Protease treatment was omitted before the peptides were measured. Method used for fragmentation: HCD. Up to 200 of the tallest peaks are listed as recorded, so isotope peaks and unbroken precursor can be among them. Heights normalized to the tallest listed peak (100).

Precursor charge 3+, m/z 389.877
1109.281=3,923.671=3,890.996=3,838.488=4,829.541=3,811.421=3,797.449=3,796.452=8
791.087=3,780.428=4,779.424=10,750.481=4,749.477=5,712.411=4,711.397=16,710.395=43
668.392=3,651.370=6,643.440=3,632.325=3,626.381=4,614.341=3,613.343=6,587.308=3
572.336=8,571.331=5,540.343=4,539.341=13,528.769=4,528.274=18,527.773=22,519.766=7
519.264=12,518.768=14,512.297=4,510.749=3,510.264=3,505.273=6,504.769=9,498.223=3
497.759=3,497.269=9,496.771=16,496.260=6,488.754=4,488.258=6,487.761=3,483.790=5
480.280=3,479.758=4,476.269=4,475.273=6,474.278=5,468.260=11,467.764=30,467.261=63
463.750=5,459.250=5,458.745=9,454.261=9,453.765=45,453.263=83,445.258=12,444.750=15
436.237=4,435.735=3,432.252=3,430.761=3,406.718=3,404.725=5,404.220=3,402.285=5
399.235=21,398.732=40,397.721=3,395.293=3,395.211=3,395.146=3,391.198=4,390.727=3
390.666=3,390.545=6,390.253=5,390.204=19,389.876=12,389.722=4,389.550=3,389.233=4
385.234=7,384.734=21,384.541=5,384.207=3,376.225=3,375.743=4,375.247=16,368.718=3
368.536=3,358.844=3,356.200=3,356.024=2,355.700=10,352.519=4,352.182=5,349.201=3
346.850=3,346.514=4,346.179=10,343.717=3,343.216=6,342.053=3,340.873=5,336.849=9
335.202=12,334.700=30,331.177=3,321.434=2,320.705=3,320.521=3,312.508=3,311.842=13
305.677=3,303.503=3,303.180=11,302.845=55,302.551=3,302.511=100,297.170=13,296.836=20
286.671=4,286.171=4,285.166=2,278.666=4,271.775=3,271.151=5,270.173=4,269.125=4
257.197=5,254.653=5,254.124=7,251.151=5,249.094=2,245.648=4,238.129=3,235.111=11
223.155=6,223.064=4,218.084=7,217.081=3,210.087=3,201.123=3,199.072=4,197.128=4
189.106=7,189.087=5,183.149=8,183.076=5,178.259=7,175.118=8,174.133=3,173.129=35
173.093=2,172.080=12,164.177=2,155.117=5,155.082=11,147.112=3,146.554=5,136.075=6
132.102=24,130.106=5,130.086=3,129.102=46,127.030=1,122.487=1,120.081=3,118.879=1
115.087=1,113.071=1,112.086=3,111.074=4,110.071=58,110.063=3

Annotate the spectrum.
132.102 -> y1 +L; 235.111 -> y2 +C; 271.151 -> b2 +NR; 512.297 -> b4 +QI; 668.392 -> b5 +R; 334.700 -> b5²⁺; 796.452 -> b6 +Q; 398.732 -> b6²⁺; 467.261 -> b7²⁺ +H; 518.768 -> b8²⁺ +C; 254.124 -> b2-NH3; 651.370 -> b5-NH3; 779.424 -> b6-NH3; 458.745 -> b7-NH3²⁺; 384.207 -> p-NH3³⁺; 389.876 -> p³⁺; 110.071 -> imm H; 112.086 -> imm R-NH3; 111.074 -> imm H M+1; 335.202 -> b5²⁺ M+1; 399.235 -> b6²⁺ M+1; 459.250 -> b7-NH3²⁺ M+1; 467.764 -> b7²⁺ M+1; 780.428 -> b6-NH3 M+1; 797.449 -> b6 M+1

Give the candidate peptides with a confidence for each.
NRQIRQHCL
Est. probability: 0.99

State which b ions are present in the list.
b2, b4, b5, b6, b7 and b8.

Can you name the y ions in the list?
y1 and y2.